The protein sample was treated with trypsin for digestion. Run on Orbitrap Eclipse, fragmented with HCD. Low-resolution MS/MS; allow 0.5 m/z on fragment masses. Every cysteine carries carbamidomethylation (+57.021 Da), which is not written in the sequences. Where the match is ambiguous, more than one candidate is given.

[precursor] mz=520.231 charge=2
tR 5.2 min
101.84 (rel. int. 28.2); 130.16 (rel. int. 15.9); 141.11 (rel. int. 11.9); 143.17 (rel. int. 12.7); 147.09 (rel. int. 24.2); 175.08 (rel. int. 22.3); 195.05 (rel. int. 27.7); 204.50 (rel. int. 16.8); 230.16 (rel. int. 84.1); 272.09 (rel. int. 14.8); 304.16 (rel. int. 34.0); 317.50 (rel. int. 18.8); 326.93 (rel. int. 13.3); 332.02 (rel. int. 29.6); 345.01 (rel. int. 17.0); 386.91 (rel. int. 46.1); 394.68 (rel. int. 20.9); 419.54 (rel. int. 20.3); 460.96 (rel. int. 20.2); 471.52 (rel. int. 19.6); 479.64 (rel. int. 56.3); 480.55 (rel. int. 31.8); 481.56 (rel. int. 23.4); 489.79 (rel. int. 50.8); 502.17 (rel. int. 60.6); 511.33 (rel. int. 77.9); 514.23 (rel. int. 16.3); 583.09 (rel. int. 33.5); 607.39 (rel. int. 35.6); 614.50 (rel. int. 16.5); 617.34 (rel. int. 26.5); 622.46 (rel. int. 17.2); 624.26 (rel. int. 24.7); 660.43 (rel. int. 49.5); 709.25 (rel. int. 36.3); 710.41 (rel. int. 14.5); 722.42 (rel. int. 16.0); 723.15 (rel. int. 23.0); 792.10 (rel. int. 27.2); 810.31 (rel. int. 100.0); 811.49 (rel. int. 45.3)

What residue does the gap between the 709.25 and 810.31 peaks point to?
It works out to 101.06, which fits threonine (T) (residue mass 101.05).

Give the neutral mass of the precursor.
1038.447 Da, which is the difference m/z − 1.00728 multiplied by 2.

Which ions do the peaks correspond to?
130.16  y(1)-NH3+
147.09  y(1)+
230.16  b(2)+
511.33  prec-H2O++
622.46  y(6)+
709.25  y(7)+
710.41  y(7)+ M+1
810.31  y(8)+
811.49  y(8)+ M+1

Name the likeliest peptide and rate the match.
{"TQTSDSSEGK": "99%"}

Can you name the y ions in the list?
y1, y6, y7 and y8.

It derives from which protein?
Biorientation of chromosomes in cell division protein 1-like 1 (BOD1L1, Q8NFC6), residues 453 to 462.